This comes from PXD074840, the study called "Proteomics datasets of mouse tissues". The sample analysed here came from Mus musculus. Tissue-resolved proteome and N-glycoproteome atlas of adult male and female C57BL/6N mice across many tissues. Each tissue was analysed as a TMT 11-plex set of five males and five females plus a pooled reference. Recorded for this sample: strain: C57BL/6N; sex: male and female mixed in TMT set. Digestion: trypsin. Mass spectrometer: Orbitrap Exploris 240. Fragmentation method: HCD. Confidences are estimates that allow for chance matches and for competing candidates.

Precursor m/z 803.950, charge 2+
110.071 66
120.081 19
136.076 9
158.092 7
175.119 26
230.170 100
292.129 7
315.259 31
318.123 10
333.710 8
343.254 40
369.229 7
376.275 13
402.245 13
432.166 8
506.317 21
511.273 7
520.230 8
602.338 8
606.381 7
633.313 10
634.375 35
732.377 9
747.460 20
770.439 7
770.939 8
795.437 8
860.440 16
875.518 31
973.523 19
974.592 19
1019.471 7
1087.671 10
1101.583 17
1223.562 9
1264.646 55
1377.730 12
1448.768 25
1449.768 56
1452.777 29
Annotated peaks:
| m/z | ion |
|---|---|
| 136.076 | immonium Y |
| 158.092 | y1-NH3 |
| 175.119 | y1 |
| 230.170 | whole tag |
| 292.129 | internal YQ |
| 315.259 | a1 |
| 318.123 | y2-NH3 |
| 343.254 | b1 |
| 432.166 | y3-NH3 |
| 506.317 | b2 |
| 520.230 | y4 |
| 606.381 | a3 |
| 633.313 | y5 |
| 634.375 | b3 |
| 732.377 | y6 |
| 747.460 | b4 |
| 795.437 | p-NH3++ |
| 860.440 | y7 |
| 875.518 | b5 |
| 973.523 | y8 |
| 974.592 | b6 |
| 1087.671 | b7 |
| 1101.583 | y9 |
| 1264.646 | y10 |
What it could be:
1. (tmt)-IYQLQVLANC(cam)R 99%
Chemical formula: C68[13C]4H120N19[15N]O19S
Share of listed intensity explained: 64%
Backbone bonds with an ion: 8 of 10
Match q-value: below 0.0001
Order taken from the database: A8-C10